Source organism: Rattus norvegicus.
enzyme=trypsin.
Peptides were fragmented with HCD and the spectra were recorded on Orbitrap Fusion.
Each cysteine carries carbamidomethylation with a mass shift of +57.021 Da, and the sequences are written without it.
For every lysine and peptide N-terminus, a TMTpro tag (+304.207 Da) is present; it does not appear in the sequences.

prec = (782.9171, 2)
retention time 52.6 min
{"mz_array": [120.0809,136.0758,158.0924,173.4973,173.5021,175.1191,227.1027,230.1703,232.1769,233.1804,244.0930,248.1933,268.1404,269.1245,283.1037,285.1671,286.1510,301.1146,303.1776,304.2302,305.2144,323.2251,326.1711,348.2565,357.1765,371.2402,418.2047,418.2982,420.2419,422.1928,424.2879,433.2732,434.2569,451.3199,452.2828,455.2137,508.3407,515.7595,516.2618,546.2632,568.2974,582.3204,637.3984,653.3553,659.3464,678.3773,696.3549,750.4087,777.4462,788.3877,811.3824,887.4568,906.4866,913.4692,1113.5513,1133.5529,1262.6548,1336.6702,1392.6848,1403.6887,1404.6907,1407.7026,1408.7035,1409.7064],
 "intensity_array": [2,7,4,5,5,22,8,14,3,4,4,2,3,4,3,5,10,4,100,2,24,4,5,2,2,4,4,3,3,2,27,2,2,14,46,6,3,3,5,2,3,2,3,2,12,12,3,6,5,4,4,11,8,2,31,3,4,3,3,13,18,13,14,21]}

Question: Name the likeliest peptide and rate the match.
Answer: FPEVELQDQR 99%

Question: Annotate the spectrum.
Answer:
m/z 175.1191: y1
m/z 303.1776: y2
m/z 418.2047: y3
m/z 546.2632: y4
m/z 659.3464: y5
m/z 788.3877: y6
m/z 887.4568: y7
m/z 1113.5513: y9
m/z 452.2828: b1
m/z 678.3773: b3
m/z 777.4462: b4
m/z 906.4866: b5
m/z 1262.6548: b8
m/z 158.0924: y1-NH3
m/z 285.1671: y2-H2O
m/z 286.1510: y2-NH3
m/z 424.2879: a1
m/z 227.1027: internal PE
m/z 244.0930: internal QD
m/z 326.1711: internal PEV
m/z 357.1765: internal LQD
m/z 455.2137: internal PEVE
m/z 568.2974: internal PEVEL
m/z 696.3549: internal PEVELQ
m/z 120.0809: immonium F
m/z 305.2144: cleaved tag